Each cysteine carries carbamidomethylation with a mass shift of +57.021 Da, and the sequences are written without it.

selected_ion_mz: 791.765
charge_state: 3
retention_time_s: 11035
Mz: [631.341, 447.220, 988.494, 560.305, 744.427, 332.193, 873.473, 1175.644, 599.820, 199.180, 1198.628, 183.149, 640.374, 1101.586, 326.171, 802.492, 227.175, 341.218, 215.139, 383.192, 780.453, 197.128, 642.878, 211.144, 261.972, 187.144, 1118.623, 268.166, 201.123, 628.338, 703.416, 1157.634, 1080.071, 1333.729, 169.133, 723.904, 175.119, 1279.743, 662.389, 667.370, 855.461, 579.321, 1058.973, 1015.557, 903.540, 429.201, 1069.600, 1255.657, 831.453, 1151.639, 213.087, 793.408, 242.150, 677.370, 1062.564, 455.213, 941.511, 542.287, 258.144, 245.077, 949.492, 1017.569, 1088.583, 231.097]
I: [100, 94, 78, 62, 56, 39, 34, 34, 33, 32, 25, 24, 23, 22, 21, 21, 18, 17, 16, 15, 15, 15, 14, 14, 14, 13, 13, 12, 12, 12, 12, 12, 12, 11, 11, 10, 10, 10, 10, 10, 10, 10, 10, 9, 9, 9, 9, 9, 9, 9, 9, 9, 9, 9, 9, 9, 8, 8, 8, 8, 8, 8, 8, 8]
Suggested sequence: LTEDQNIIITGLTSEKVEELK, probability 0.90
PTMs: none
Elemental formula: C103H177N25O38
Theoretical neutral mass: 2372.2686 Da
Intensity explained: 19%
Backbone bonds with an ion: 7 of 20
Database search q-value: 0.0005
Precursor neutral mass: 2372.273 Da
Peak assignments: 1062.564 is y9, 1175.644 is y10 +L, 1333.729 is y12 +TG, 667.370 is y12++, 723.904 is y13++ +I, 780.453 is y14++ +I, 1015.557 is y18++, 677.370 is y18+++, 1080.071 is y19++ +E, 215.139 is b2 +LT, 1198.628 is b11, 1157.634 is y10-H2O, 579.321 is y10-H2O++, 197.128 is b2-H2O, 326.171 is b3-H2O, 187.144 is a2

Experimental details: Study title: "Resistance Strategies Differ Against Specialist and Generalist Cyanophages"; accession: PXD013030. Recorded for this sample: organism: Synechococcus; treatment: cyanophage infection. Digested with trypsin. The peptide ions were fragmented by HCD; the mass spectrometer was Q Exactive.